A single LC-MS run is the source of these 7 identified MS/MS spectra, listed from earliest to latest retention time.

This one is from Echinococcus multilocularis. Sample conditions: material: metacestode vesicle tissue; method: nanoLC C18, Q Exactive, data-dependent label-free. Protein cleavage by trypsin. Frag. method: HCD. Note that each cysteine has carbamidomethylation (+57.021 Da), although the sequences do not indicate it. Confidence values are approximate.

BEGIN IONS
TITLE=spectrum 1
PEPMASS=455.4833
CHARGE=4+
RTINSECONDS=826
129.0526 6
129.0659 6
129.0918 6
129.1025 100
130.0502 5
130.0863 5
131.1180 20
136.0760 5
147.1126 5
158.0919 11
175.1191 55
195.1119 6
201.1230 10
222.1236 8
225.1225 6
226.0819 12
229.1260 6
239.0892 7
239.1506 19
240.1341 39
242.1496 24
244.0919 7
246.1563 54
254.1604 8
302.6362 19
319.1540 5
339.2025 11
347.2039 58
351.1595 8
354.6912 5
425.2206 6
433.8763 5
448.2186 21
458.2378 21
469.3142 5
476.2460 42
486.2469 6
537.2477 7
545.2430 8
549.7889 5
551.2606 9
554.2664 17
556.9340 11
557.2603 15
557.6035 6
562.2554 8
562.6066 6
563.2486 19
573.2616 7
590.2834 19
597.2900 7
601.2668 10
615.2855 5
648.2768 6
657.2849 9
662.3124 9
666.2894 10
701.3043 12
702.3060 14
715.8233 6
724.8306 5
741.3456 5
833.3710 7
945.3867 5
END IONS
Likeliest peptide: LQKVEEKENENETAR isolated at M+2
Probability: 99%
Monoisotopic mass: 1815.8963 Da; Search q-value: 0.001; Order not fixed by the main ion series: L1-Q2, K3-V4, E5-E8
Peaks accounted for: [(158.0919, "y1-17"), (175.1191, "y1"), (225.1225, "b2-17"), (226.0819, "internal EN-18"), (229.1260, "y2-17"), (242.1496, "b2"), (244.0919, "internal EN"), (246.1563, "y2"), (347.2039, "y3"), (351.1595, "y6-18^2"), (458.2378, "y4-18"), (469.3142, "b4"), (476.2460, "y4"), (537.2477, "y9-17^2"), (549.7889, "b9^2"), (573.2616, "y5-17"), (590.2834, "y5"), (666.2894, "y11-17^2"), (702.3060, "y6-17"), (715.8233, "y12-17^2"), (833.3710, "y7"), (945.3867, "y8-17")]

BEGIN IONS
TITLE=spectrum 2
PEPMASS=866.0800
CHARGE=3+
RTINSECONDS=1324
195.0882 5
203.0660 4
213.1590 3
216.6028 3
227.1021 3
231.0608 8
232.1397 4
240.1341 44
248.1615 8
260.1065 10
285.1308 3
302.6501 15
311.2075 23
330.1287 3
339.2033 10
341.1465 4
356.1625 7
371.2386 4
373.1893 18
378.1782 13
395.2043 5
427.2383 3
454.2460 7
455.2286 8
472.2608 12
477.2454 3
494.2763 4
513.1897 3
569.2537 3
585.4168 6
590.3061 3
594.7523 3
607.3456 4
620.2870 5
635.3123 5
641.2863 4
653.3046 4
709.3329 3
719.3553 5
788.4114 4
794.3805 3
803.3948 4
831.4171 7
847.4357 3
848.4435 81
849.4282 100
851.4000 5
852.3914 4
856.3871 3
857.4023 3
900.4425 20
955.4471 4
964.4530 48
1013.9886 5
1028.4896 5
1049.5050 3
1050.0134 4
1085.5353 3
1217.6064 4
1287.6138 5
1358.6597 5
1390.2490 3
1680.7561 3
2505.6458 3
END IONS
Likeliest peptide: DDVPAAVPENSAAASGDKPPANGTDTK isolated at M+1
Probability: 90%
Monoisotopic mass: 2594.2096 Da; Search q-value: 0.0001; Order not fixed by the main ion series: P4-A5, P8-E9, S11-A13, S15-K18, P20-D25, T26-K27
Peaks accounted for: [(203.0660, "a2"), (231.0608, "b2"), (240.1341, "internal PAA"), (248.1615, "y2"), (330.1287, "b3"), (339.2033, "internal VPAA"), (341.1465, "internal PEN"), (569.2537, "b6"), (635.3123, "y13-18^2"), (794.3805, "y17^2"), (803.3948, "y8"), (851.4000, "y18^2"), (900.4425, "y9"), (955.4471, "y20-18^2"), (964.4530, "y20^2"), (1013.9886, "y21^2"), (1049.5050, "y22^2"), (1050.0134, "y22^2 isotope"), (1287.6138, "y13"), (1358.6597, "y14")]

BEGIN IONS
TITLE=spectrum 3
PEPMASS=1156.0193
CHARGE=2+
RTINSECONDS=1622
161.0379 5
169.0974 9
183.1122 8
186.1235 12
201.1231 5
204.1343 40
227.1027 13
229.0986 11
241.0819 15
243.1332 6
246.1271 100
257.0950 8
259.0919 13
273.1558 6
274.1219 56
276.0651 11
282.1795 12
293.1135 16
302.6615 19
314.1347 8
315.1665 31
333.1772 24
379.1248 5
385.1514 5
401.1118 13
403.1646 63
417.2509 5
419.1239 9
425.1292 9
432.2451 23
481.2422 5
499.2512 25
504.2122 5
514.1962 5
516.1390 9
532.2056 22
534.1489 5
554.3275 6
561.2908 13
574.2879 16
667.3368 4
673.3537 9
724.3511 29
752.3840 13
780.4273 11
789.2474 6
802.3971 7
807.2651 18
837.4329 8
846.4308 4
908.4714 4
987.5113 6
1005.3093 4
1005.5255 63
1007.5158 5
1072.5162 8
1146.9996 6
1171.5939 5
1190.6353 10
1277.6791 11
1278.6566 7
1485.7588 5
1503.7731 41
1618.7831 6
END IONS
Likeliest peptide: CLEECDPESGKPAIYEVEGK isolated at M+1
Probability: 99%
Monoisotopic mass: 2309.0192 Da; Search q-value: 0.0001; Order not fixed by the main ion series: C1-L2, P7-E8, G10-K11, G19-K20
Peaks accounted for: [(169.0974, "internal PA"), (186.1235, "y2-18"), (204.1343, "y2"), (227.1027, "internal PE"), (241.0819, "internal EE-18"), (243.1332, "internal LE"), (246.1271, "a2"), (259.0919, "internal EE"), (273.1558, "internal SGK"), (274.1219, "b2"), (276.0651, "internal CD"), (282.1795, "internal PAI"), (293.1135, "internal YE"), (314.1347, "internal PES"), (315.1665, "y3-18"), (333.1772, "y3"), (385.1514, "b3-18"), (401.1118, "internal EEC-18"), (403.1646, "b3"), (419.1239, "internal EEC"), (432.2451, "y4"), (499.2512, "internal PESGK"), (504.2122, "a4"), (514.1962, "b4-18"), (532.2056, "b4"), (534.1489, "internal EECD"), (561.2908, "y5"), (574.2879, "internal PAIYE"), (673.3537, "internal PAIYEV"), (724.3511, "y6"), (752.3840, "y14^2"), (789.2474, "b6-18"), (807.2651, "b6"), (837.4329, "y7"), (908.4714, "y8"), (987.5113, "y9-18"), (1005.5255, "y9"), (1146.9996, "precursor-17^2"), (1190.6353, "y11"), (1277.6791, "y12"), (1485.7588, "y14-18"), (1503.7731, "y14"), (1618.7831, "y15")]

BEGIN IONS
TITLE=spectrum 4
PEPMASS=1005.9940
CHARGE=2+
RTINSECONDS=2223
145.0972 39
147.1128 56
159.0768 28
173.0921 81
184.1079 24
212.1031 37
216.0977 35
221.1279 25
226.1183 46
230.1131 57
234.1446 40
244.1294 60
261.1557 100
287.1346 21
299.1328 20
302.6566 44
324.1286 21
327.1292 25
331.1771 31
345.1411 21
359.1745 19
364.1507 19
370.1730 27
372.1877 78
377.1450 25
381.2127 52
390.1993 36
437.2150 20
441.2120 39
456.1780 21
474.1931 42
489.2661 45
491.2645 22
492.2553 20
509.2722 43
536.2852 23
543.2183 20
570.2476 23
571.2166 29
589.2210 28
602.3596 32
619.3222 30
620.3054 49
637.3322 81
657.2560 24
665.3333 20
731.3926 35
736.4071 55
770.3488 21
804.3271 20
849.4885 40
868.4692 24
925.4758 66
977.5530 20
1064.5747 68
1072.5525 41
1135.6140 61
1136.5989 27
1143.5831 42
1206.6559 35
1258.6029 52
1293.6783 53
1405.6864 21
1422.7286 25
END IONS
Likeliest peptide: TAASGAEESAASQLVQQFSK isolated at M+1
Probability: 99%
Monoisotopic mass: 2008.9702 Da; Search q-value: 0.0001; Order not fixed by the main ion series: T1-A2, S4-E7
Peaks accounted for: [(145.0972, "a2"), (147.1128, "y1"), (159.0768, "internal AS"), (173.0921, "b2"), (212.1031, "internal AAS-18"), (216.0977, "internal SQ"), (226.1183, "b3-18"), (230.1131, "internal AAS"), (234.1446, "y2"), (244.1294, "b3"), (287.1346, "internal ASQ"), (345.1411, "internal SGAE"), (370.1730, "b5-18"), (381.2127, "y3"), (441.2120, "b6-18"), (491.2645, "y4-18"), (509.2722, "y4"), (570.2476, "b7-18"), (619.3222, "y5-18"), (620.3054, "y5-17"), (637.3322, "y5"), (736.4071, "y6"), (804.3271, "b9"), (849.4885, "y7"), (977.5530, "y8"), (1064.5747, "y9"), (1135.6140, "y10"), (1206.6559, "y11"), (1293.6783, "y12"), (1405.6864, "y13-17"), (1422.7286, "y13")]

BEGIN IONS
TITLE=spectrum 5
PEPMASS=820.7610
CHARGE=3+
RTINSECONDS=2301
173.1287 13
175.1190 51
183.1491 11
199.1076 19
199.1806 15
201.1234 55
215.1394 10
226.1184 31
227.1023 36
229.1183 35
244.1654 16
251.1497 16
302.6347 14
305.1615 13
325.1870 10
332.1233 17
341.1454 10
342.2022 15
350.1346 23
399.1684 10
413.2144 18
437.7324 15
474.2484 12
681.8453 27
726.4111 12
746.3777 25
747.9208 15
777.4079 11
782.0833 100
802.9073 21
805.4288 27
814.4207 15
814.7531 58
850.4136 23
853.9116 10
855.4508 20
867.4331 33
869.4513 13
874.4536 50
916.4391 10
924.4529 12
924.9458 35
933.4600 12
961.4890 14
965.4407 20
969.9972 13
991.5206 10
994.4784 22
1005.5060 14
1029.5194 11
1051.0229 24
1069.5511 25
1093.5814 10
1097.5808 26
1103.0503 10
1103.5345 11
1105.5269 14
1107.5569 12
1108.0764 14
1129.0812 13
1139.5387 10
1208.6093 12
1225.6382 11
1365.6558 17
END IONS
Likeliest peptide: DILLRDELEQLRDQNSAQFR isolated at M+1
Probability: 99%
Monoisotopic mass: 2458.2564 Da; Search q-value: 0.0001; Order not fixed by the main ion series: L4-R5, L11-R12, N15-S16
Peaks accounted for: [(175.1190, "y1"), (201.1234, "a2"), (229.1183, "b2"), (305.1615, "y2-17"), (342.2022, "b3"), (681.8453, "y11^2"), (726.4111, "b6"), (746.3777, "y12^2"), (747.9208, "b12^2"), (782.0833, "y19^3"), (802.9073, "y13^2"), (805.4288, "b13^2"), (814.4207, "precursor-18^3"), (814.7531, "precursor-17^3"), (850.4136, "y7"), (855.4508, "b7"), (867.4331, "y14^2"), (869.4513, "b14^2"), (916.4391, "y15-17^2"), (924.9458, "y15^2"), (961.4890, "b16-17^2"), (965.4407, "y8"), (969.9972, "b16^2"), (994.4784, "y16-17^2"), (1005.5060, "b17^2"), (1051.0229, "y17-17^2"), (1069.5511, "b18^2"), (1097.5808, "b9"), (1103.5345, "y9-18"), (1107.5569, "y18-17^2"), (1208.6093, "b10-17"), (1225.6382, "b10")]

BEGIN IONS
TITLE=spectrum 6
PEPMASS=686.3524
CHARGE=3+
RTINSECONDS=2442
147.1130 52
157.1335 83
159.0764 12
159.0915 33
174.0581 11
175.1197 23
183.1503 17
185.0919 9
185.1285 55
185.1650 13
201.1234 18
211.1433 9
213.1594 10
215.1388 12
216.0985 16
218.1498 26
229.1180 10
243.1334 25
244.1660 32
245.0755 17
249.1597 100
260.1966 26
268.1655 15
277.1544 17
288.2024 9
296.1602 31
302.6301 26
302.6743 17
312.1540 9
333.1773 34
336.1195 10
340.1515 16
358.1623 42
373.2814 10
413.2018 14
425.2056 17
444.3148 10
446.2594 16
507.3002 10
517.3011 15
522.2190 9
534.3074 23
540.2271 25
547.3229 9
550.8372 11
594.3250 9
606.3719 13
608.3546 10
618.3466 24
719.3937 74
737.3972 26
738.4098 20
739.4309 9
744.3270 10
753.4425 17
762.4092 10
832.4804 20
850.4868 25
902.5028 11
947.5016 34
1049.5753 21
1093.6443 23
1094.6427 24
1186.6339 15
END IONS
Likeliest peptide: LYNTYDVHFNASWALLK isolated at M+2
Probability: 95%
Monoisotopic mass: 2054.0262 Da; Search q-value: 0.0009; Order not fixed by the main ion series: L1-Y2, N3-V7, N10-W13
Peaks accounted for: [(147.1130, "y1"), (159.0915, "imm. W"), (249.1597, "a2"), (260.1966, "y2"), (277.1544, "b2"), (373.2814, "y3"), (444.3148, "y4"), (902.5028, "y8"), (1049.5753, "y9"), (1186.6339, "y10")]

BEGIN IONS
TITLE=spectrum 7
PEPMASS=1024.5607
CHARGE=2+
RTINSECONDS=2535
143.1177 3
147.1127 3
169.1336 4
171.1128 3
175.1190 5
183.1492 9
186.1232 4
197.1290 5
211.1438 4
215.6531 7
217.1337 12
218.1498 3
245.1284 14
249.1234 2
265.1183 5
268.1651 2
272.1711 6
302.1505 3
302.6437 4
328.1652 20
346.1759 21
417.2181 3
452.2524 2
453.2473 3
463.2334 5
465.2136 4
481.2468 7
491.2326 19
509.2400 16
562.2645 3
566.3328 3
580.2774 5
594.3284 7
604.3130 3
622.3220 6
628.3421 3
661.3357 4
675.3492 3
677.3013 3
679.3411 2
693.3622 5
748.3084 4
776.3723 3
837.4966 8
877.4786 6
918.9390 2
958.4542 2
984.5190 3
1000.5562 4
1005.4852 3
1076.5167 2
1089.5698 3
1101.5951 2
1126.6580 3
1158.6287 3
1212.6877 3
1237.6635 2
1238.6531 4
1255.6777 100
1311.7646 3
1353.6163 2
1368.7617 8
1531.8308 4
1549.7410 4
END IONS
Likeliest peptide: AVPFTYIPGTYPNQIIPR isolated at M+1
Probability: 99%
Monoisotopic mass: 2046.0938 Da; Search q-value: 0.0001; Order not fixed by the main ion series: A1-V2, F4-T5, P12-I16
Peaks accounted for: [(143.1177, "a2"), (171.1128, "b2"), (175.1190, "y1"), (268.1651, "b3"), (272.1711, "y2"), (328.1652, "internal PFT-18"), (346.1759, "internal PFT"), (453.2473, "internal PNQI"), (509.2400, "internal PFTY"), (566.3328, "internal PNQII"), (622.3220, "internal PFTYI"), (628.3421, "y11^2"), (661.3357, "b6-18"), (679.3411, "b6"), (837.4966, "y7"), (1000.5562, "y8"), (1101.5951, "y9"), (1158.6287, "y10"), (1237.6635, "y11-18"), (1238.6531, "y11-17"), (1255.6777, "y11"), (1368.7617, "y12"), (1531.8308, "y13")]